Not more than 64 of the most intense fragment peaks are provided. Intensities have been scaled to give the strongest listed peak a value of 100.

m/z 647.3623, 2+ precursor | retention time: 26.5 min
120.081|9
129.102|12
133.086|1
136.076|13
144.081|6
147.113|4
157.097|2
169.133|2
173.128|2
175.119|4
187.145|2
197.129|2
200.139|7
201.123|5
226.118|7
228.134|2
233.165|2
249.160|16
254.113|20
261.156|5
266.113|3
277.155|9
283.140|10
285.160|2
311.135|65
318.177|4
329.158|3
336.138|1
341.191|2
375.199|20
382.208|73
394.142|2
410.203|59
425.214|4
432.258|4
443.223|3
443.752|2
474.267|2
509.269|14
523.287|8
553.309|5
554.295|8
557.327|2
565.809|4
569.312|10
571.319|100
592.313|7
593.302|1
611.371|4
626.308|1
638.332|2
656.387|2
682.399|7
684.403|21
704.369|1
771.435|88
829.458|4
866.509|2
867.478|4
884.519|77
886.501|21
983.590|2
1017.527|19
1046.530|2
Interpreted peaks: {"147.113": "y1 +K", "261.156": "y2 +N", "318.177": "y3 +G", "375.199": "y4 +G", "474.267": "y5 +V", "571.319": "y6 +P", "684.403": "y7 +L", "771.435": "y8 +S", "884.519": "y9 +I", "983.590": "y10 +V", "254.113": "b3 +[Gln->pyro-Glu]-QAA", "311.135": "b4 +G", "410.203": "b5 +V", "523.287": "b6 +I", "129.102": "y1-H2O", "554.295": "y6-NH3", "866.509": "y9-H2O", "592.313": "b7-H2O", "226.118": "a3", "283.140": "a4", "382.208": "a5", "157.097": "GV internal", "169.133": "PV-CO internal", "173.128": "IS-CO internal", "197.129": "PV internal", "201.123": "IS internal", "228.134": "AGV internal", "425.214": "PVGGN internal"}
Top hit: [Gln->pyro-Glu]-QAAGVISLPVGGNK 0.99
Modified residues: cyclisation to pyroglutamate on the N-terminus
Precursor mass error: +0.9 ppm
Neutral mass: 1292.710 Da
Order taken from the database: Q1-A3

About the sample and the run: The biological material was derived from Homo sapiens. Sample conditions: run type: fraction series; strain: HEK293; material: cells; fraction: 19. Protease for the digest: trypsin. Fragmentation was done with HCD.